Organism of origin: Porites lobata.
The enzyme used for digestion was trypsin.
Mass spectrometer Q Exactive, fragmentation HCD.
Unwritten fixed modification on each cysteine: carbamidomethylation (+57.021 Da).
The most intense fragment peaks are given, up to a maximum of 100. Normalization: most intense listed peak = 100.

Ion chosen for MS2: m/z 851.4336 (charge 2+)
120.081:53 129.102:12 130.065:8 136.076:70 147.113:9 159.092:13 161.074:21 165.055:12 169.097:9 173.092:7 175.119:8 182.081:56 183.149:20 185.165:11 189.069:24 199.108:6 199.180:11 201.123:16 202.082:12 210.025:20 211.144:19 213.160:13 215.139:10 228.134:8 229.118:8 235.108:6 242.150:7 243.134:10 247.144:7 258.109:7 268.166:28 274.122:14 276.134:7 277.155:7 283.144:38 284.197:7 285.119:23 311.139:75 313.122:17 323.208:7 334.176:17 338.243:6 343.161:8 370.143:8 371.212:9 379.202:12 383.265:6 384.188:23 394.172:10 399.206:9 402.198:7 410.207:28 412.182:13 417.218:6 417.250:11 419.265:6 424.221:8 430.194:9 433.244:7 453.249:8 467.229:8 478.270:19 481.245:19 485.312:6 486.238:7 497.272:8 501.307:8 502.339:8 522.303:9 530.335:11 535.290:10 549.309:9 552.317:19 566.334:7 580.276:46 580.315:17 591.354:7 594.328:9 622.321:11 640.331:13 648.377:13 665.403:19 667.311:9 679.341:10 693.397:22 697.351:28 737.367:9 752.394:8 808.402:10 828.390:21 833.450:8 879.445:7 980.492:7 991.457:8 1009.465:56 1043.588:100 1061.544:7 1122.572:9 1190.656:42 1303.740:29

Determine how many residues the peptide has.
It has 16 residues.

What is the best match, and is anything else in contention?
* YFVLGLPTGSSPLGMY | 99%

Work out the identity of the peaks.
120.081 imm(F); 136.076 imm(Y); 182.081 y(1); 268.166 int. GLP; 283.144 a(2); 284.197 int. LGL; 311.139 b(2); 313.122 y(2); 343.161 int. PTGS; 370.143 y(3); 383.265 int. VLGL; 399.206 int. PLGM; 410.207 b(3); 417.250 int. FVLG; 430.194 int. PTGSS; 552.317 a(5); 580.276 y(5); 580.315 b(5); 665.403 a(6); 667.311 y(6); 693.397 b(6); 991.457 y(10)-18; 1009.465 y(10)

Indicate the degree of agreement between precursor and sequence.
With a calculated m/z of 851.4315, the error comes to +2.5 ppm.

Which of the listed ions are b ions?
b2, b3, b5 and b6.

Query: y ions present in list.
y1, y2, y3, y5, y6 and y10.